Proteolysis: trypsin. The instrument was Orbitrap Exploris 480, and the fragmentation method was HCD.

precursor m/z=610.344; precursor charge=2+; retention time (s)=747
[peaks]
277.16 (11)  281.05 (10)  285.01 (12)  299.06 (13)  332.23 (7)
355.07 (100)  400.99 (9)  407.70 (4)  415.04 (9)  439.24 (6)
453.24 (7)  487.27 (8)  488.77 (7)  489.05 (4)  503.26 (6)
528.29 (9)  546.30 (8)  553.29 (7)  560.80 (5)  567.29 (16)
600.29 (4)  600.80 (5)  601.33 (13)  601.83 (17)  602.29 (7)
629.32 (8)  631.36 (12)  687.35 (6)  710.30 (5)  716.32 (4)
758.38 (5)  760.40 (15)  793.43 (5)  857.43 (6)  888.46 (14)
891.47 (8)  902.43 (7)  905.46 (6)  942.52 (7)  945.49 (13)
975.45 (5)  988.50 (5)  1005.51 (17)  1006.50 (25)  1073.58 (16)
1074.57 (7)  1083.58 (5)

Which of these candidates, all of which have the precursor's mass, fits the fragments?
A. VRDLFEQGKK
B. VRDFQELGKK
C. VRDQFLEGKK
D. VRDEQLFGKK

A

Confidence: confident, 99%
What each peak is: 332.23: y_3, 528.29: b_9-18^2, 560.80: y_9^2, 601.83: prec-17^2, 631.36: b_5, 760.40: b_6, 888.46: b_7, 945.49: b_8, 1073.58: b_9